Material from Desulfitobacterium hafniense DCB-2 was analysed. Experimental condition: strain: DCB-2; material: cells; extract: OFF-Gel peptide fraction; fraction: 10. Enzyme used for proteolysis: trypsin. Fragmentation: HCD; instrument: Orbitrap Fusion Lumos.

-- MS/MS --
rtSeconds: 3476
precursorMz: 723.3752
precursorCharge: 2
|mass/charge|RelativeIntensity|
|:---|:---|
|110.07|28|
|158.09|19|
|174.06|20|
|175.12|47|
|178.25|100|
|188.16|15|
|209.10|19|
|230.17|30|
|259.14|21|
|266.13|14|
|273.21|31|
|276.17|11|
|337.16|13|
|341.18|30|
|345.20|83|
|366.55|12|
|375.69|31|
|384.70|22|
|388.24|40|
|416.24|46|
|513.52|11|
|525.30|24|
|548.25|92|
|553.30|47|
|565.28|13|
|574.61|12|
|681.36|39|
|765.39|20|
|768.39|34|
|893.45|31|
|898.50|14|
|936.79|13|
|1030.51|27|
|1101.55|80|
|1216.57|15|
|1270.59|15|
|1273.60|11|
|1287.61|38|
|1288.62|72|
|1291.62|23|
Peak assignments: Imm-H at 110.07, y1-NH3 at 158.09, y1 at 175.12, internal AH at 209.10, intact tag at 230.17, y2-NH3 at 259.14, internal HQ at 266.13, y2 at 276.17, internal AHQ at 337.16, b1 at 345.20, b5-H2O^2+ at 375.69, b5^2+ at 384.70, a2 at 388.24, b2 at 416.24, a3 at 525.30, y4-NH3 at 548.25, b3 at 553.30, y4 at 565.28, b4 at 681.36, y6 at 765.39, b5 at 768.39, y7 at 893.45, y8 at 1030.51, y9 at 1101.55
Proposed sequence: (tmt)-DAHQSLW(diox)ATR [fairly confident]
Mods: a TMT 6/10/11-plex tag on the N-terminus and dioxidation on W7 | Formula: C59[13C]4H97N18[15N]O20 | Precursor mass error: +6.7 ppm | Matched intensity: 66% | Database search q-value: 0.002 | Protein: Acetyl-CoA carboxylase, biotin carboxyl carrier protein (Dhaf_3508, B8FQ65) | Residues: 13-22